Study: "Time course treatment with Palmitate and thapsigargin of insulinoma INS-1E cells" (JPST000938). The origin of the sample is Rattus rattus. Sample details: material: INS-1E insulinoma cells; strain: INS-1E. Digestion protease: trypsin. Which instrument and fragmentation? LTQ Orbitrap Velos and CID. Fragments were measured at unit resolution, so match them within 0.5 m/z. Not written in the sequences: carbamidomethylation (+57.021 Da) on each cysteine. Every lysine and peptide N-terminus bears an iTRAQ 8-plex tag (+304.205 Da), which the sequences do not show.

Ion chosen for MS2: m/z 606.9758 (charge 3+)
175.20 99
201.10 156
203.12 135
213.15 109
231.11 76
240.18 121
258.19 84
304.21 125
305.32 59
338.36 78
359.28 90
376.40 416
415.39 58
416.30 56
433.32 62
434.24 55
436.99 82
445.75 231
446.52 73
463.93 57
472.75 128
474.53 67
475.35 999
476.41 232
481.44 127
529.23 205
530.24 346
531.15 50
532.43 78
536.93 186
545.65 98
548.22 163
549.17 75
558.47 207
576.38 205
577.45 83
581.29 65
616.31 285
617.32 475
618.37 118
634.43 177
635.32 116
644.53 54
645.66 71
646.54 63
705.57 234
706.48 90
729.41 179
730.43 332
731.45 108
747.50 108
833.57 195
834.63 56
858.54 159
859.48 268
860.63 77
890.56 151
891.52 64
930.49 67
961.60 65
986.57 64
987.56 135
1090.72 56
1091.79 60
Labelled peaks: -
Candidates: no reliable match